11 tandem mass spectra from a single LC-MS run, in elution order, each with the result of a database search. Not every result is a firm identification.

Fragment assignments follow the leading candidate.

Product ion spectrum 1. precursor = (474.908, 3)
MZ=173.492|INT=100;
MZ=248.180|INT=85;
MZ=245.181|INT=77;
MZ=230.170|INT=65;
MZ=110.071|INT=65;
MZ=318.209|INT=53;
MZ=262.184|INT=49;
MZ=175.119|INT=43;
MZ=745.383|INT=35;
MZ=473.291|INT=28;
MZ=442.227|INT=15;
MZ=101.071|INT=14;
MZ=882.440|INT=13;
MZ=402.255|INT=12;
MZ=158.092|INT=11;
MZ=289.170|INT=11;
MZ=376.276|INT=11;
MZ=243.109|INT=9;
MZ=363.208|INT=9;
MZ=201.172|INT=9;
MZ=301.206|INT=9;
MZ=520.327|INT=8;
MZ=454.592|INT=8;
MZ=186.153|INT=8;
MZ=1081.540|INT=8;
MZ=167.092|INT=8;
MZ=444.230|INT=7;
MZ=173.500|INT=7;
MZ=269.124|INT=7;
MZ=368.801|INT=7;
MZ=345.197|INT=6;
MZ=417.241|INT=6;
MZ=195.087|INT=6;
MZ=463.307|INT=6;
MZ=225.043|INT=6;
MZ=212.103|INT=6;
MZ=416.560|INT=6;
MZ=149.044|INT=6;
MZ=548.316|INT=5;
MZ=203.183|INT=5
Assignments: nothing assigned
Shortlist: unidentified

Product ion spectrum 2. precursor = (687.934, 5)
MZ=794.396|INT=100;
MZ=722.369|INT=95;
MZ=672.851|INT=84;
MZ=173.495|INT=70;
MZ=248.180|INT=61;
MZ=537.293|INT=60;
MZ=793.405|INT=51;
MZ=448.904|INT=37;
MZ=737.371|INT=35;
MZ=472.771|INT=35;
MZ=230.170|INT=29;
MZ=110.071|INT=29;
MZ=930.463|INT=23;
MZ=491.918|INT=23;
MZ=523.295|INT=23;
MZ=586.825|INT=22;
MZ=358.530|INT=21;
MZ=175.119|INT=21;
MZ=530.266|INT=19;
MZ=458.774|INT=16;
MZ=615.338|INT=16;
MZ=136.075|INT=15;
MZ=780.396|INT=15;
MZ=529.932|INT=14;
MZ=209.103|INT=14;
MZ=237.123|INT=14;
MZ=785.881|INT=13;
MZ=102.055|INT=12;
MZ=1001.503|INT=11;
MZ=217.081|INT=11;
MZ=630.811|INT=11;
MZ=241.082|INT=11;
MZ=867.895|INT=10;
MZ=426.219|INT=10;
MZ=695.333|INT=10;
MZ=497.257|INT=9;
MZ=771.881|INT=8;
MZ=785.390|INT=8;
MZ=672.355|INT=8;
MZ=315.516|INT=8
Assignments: nothing assigned
Shortlist: unassigned

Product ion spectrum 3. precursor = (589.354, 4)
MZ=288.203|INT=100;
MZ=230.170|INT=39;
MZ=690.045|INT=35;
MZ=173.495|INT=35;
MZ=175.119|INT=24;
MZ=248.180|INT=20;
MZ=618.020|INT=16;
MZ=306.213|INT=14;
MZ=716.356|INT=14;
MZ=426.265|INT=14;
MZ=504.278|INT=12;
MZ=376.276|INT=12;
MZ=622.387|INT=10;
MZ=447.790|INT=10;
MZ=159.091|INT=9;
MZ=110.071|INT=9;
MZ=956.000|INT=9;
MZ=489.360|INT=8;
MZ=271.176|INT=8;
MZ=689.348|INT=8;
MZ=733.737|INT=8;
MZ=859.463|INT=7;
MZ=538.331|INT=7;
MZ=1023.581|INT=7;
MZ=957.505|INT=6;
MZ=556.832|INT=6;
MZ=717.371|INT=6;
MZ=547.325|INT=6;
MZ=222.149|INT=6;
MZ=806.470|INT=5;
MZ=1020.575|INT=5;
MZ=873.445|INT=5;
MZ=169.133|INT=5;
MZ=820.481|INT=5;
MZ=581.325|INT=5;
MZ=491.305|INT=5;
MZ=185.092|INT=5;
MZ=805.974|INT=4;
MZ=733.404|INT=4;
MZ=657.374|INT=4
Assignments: nothing assigned
Shortlist: not identified

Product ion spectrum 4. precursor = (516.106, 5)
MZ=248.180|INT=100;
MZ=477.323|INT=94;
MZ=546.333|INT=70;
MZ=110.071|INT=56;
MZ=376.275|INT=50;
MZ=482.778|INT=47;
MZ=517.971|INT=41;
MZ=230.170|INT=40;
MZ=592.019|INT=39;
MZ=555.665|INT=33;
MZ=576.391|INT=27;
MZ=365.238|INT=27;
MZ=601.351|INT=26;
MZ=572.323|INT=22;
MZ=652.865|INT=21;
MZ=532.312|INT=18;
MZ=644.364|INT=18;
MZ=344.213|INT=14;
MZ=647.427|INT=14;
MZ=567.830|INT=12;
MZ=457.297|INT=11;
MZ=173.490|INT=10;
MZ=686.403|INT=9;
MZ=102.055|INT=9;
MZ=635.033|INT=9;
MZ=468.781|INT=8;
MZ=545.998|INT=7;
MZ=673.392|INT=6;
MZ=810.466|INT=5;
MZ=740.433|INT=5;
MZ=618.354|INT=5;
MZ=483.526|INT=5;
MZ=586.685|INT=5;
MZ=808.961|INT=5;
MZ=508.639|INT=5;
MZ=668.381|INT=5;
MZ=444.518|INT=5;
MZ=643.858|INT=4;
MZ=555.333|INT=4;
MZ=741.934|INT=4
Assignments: nothing assigned
Shortlist: unknown

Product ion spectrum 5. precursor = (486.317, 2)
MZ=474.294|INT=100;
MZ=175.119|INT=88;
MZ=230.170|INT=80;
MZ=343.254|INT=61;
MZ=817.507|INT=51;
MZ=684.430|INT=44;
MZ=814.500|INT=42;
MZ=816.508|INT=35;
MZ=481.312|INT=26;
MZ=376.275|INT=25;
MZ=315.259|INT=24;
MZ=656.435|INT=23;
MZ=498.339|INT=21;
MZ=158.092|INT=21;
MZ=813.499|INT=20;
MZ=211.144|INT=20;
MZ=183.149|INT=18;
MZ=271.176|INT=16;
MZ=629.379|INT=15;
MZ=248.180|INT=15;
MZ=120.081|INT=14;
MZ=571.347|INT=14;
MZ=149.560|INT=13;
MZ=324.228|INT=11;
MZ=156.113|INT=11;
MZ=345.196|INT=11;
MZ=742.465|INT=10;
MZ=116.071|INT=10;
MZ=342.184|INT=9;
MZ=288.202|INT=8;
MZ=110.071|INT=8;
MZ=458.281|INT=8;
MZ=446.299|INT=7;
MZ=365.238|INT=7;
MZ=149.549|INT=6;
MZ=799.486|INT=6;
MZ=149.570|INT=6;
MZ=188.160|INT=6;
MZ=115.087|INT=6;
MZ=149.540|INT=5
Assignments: nothing assigned
Shortlist: none found

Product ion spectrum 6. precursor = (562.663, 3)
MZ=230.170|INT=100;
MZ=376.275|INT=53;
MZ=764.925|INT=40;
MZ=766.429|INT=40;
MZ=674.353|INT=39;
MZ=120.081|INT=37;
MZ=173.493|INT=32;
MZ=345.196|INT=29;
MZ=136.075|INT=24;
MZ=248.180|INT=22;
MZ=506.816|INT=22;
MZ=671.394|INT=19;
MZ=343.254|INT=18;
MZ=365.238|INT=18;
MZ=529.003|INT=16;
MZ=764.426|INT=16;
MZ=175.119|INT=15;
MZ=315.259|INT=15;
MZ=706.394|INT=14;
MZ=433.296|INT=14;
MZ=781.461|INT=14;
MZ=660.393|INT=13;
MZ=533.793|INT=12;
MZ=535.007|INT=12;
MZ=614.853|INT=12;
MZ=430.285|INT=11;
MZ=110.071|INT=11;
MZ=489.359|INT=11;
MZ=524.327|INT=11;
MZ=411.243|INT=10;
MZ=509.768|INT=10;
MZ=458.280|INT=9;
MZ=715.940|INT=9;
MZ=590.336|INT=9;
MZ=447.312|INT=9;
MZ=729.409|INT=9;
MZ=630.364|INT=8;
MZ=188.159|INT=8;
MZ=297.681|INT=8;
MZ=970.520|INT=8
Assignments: nothing assigned
Shortlist: unassigned

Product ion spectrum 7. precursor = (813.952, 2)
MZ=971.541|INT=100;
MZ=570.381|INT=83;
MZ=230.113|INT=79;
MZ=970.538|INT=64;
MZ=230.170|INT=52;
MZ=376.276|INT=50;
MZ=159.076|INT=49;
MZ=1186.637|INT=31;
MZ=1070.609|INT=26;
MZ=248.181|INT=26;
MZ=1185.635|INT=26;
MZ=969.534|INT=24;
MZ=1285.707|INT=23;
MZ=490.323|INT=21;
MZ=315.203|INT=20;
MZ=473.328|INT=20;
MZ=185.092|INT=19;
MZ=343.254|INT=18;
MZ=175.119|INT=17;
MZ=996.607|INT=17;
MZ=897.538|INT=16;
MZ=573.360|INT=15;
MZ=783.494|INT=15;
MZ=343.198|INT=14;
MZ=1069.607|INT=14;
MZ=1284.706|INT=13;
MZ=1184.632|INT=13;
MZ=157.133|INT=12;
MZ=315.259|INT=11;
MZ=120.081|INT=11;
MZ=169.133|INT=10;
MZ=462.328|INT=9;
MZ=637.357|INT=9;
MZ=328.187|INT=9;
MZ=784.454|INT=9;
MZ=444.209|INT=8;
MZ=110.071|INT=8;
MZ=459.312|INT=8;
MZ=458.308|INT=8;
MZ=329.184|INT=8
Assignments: nothing assigned
Shortlist: unknown

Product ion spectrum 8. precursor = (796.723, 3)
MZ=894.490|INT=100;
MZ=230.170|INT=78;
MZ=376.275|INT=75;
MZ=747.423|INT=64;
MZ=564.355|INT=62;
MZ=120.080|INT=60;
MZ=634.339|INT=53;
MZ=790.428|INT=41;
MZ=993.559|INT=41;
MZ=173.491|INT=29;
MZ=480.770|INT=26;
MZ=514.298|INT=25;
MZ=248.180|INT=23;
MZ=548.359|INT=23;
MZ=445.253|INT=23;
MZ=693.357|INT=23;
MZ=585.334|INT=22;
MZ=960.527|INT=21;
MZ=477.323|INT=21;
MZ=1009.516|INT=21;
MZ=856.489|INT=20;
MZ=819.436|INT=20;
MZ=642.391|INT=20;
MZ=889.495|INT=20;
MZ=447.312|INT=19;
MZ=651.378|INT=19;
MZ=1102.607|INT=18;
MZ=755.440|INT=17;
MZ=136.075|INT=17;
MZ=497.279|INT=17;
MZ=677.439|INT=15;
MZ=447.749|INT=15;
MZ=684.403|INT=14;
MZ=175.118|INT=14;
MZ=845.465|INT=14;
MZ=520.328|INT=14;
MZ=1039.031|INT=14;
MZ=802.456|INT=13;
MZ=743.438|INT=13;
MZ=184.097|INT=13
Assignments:
120.080 immonium F
230.170 whole tag
376.275 y1
447.749 y5^2
497.279 y6^2
747.423 y4
894.490 y5
993.559 y6
Shortlist:
1. [Acetyl]-MRQATMDFSTPSVFDQQK[TMT6plex], 0.45

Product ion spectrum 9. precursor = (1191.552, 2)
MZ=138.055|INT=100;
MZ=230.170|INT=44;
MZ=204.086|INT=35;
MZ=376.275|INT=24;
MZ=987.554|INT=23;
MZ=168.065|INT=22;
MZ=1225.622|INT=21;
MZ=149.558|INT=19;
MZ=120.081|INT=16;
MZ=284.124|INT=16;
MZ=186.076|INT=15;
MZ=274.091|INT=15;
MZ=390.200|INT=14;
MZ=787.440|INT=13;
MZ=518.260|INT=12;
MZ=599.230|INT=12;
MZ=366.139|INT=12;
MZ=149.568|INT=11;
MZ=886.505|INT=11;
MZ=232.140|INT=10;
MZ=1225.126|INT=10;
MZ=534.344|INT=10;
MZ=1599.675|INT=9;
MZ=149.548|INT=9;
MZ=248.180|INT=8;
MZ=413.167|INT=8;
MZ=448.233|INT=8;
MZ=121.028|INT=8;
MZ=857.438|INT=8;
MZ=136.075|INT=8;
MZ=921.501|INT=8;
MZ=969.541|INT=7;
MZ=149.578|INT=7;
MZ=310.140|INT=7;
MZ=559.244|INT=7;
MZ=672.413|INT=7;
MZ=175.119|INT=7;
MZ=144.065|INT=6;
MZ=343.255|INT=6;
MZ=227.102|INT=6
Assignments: nothing assigned
Shortlist: no confident match

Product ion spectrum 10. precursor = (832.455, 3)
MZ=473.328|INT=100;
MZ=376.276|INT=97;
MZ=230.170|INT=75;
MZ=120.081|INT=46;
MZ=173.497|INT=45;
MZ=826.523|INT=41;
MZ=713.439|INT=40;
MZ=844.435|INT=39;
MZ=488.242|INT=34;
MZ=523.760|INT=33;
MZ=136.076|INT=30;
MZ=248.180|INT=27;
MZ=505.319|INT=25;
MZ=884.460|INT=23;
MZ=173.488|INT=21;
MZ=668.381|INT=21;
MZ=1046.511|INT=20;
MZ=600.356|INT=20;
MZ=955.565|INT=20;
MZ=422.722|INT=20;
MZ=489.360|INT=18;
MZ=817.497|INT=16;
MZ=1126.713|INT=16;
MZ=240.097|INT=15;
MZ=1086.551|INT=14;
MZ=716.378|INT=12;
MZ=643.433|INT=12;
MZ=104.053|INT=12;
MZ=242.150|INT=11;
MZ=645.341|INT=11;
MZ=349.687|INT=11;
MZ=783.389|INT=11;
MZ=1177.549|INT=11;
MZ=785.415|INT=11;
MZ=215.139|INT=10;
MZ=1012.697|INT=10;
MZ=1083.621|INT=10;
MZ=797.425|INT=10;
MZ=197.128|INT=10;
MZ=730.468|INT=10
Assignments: nothing assigned
Shortlist: not identified
A peptide near this m/z would explain some peaks: [TMT6plex]-IQEIIEQLDVTTSEYEK[TMT6plex] (3+, m/z 832.79): y1 376.276, y2 505.319, b3 600.356, y3 668.381, b4 713.439, y4 797.425, b5 826.523, y5 884.460, b6 955.565, b7 1083.621, y7 1086.551

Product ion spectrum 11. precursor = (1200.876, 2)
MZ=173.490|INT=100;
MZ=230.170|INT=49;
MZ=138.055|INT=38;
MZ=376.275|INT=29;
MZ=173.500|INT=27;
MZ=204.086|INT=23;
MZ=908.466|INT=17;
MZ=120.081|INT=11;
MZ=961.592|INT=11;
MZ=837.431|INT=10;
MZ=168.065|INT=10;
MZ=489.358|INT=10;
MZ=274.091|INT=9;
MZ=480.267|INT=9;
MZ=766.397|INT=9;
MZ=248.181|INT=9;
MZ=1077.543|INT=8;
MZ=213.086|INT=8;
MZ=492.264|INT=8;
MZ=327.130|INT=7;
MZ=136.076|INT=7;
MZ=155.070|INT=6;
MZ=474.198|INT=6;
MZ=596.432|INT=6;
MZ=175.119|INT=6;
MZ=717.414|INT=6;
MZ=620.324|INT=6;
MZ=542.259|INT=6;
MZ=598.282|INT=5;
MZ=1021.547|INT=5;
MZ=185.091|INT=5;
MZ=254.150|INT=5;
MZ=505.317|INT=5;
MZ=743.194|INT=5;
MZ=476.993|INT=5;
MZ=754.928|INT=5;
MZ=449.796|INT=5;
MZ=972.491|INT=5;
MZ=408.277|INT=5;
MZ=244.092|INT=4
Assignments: nothing assigned
Shortlist: not identified

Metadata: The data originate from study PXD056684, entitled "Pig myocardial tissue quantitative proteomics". Biological source: Sus scrofa domesticus. Myocardial proteins were digested with trypsin on 30K filters and labelled with TMT10plex. Peptides were separated on a 50 cm C18 nano-column with a 300 min gradient and analysed on an Orbitrap Fusion by DDA with HCD fragmentation. Conditions of this sample: strain: Large White; material: myocardial tissue. The protease here was trypsin. MS2 spectra: HCD, acquired on Orbitrap Fusion.